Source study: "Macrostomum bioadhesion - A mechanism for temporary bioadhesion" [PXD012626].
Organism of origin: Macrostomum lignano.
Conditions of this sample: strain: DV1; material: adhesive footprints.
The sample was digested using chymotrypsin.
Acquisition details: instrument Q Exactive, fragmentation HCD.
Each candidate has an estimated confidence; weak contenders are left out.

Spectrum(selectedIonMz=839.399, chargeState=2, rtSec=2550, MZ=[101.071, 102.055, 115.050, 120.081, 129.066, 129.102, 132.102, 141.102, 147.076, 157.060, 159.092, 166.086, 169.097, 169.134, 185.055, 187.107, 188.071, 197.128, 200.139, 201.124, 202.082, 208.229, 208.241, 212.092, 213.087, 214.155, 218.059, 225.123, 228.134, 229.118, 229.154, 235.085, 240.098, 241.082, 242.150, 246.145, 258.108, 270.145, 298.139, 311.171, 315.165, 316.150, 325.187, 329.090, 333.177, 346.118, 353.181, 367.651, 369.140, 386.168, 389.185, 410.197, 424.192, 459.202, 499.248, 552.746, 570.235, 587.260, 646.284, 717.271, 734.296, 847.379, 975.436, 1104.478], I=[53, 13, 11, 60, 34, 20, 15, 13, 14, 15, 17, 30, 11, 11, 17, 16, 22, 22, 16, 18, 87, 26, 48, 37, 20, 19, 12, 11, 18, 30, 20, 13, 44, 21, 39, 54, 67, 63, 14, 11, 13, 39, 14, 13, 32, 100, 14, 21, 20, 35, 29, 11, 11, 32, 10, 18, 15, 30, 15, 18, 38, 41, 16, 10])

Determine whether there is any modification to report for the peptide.
Yes. Mods: carbamidomethylation on C1 and oxidation on M6.

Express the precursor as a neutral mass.
1676.783 Da; that is (m/z − 1.00728) times 2.

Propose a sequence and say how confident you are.
C[+57.0215]GQLQM[+15.9949]IQEQISNL (almost certain, 99%)

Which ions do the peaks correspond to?
346.118 [b3]; 246.145 [y2]; 101.071 [Q immonium]; 847.379 [b7]; 316.150 [y3-NH3]; 734.296 [b6]; 386.168 [int QEQ]; 459.202 [b4]; 333.177 [y3]; 229.118 [y2-NH3]; 587.260 [b5]; 389.185 [int LQM[+15.9949]]; 228.134 [y2-H2O]; 717.271 [b6-NH3]; 975.436 [b8]; 570.235 [b5-NH3]; 132.102 [y1]; 329.090 [b3-NH3]; 315.165 [y3-H2O]; 102.055 [E immonium]; 218.059 [b2]; 1104.478 [b9]; 499.248 [int IQEQ]

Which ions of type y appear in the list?
y1, y2 and y3.

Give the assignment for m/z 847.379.
m/z 847.379 is labelled b7, which refers to the first 7 residues (CGQLQMI), charge 1+.